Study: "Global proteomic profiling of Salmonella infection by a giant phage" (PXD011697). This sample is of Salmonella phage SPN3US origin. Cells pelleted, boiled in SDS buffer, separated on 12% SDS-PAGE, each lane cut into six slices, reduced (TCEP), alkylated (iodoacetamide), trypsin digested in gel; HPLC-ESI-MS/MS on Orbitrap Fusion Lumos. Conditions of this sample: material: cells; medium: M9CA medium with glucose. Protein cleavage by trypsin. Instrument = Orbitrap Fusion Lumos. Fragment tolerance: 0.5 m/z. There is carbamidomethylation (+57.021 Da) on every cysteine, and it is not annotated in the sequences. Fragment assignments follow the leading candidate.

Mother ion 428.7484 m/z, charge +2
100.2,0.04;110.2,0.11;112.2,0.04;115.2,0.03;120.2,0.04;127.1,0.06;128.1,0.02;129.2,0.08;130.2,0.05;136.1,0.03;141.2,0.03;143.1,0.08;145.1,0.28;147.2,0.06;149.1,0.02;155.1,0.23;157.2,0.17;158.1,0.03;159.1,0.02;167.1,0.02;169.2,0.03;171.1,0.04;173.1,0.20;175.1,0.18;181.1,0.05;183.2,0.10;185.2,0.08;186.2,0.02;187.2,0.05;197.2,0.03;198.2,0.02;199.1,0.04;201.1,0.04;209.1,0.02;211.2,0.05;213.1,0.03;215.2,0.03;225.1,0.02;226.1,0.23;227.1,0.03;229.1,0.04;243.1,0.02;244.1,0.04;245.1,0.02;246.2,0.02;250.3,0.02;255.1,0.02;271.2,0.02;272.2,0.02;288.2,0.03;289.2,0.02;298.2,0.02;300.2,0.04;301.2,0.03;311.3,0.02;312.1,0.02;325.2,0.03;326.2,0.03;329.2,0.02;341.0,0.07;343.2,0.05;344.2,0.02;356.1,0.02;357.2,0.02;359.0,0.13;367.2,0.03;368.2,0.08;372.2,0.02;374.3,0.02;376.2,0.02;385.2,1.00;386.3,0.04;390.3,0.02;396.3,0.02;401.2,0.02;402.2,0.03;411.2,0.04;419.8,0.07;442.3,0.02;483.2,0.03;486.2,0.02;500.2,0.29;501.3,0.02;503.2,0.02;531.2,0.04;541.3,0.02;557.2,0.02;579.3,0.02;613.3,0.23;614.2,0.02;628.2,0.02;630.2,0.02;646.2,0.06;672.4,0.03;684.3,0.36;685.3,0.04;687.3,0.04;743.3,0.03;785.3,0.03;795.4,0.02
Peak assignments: 145.1 [a2+] | 155.1 [b2-H2O+] | 157.2 [y1-H2O+] | 173.1 [b2+] | 175.1 [y1+] | 226.1 [b3-H2O+] | 244.1 [b3+] | 288.2 [y2+] | 367.2 [y3-H2O+] | 368.2 [y3-NH3+] | 385.2 [y3+] | 386.3 [y3+ iso1] | 500.2 [y4+] | 501.3 [y4+ iso1] | 613.3 [y5+] | 614.2 [y5+ iso1] | 684.3 [y6+] | 685.3 [y6+ iso1]
Candidates, best first:
#1 ATAIDPLR (confidence 99%)
Modified residues: none
Molecular formula: C37H65N11O12
Calculated mass: 855.4814 Da
Precursor error: +1.0 ppm
Neutral mass: 855.482 Da